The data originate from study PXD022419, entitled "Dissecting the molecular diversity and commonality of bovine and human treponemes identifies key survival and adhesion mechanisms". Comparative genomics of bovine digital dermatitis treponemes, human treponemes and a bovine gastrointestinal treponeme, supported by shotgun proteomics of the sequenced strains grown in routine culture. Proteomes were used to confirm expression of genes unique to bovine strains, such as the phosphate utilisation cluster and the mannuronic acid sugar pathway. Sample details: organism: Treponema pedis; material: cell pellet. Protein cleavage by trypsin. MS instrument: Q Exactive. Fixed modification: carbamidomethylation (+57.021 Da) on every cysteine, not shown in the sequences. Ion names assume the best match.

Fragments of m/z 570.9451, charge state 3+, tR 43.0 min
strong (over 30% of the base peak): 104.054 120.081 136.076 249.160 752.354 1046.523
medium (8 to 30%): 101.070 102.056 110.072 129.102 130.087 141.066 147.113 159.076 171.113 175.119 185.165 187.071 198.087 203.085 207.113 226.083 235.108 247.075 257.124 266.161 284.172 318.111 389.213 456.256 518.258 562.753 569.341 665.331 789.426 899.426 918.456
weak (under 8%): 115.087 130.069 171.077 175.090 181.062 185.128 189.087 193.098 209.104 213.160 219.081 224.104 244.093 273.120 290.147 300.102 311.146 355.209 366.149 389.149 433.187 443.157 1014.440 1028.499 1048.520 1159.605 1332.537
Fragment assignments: imm E at 102.056; imm M at 104.054; imm H at 110.072; y(1)-H2O at 129.102; y(1)-NH3 at 130.087; imm Y at 136.076; y(1) at 147.113; a(2) at 159.076; int IG at 171.113; int MA-CO at 175.090; b(2) at 187.071; int MA at 203.085; int AY-CO at 207.113; int AH at 209.104; int DM-CO at 219.081; int AY at 235.108; int DM at 247.075; y(2)-H2O at 266.161; y(2) at 284.172; b(3)-H2O at 300.102; b(3) at 318.111; y(3) at 355.209; int MAY at 366.149; b(4) at 389.149; y(4) at 456.256; y(5) at 569.341; y(7) at 789.426; y(10) at 1046.523; y(11) at 1159.605
Call: ADMAYIGAEGYITAHK
Est. probability: 0.99
Calculated monoisotopic mass: 1709.8083 Da
Error: +3.0 ppm
Intensity explained: 55%
Cleavages seen: 11 of 15
Observed mass: 1709.813 Da
Probable co-eluting peptide: QDFSFEVDR/2 at m/z 571.76, with y(1) at 175.119; b(2) at 244.093; y(2) at 290.147; y(3) at 389.213; y(4) at 518.258; y(6) at 752.354; y(7) at 899.426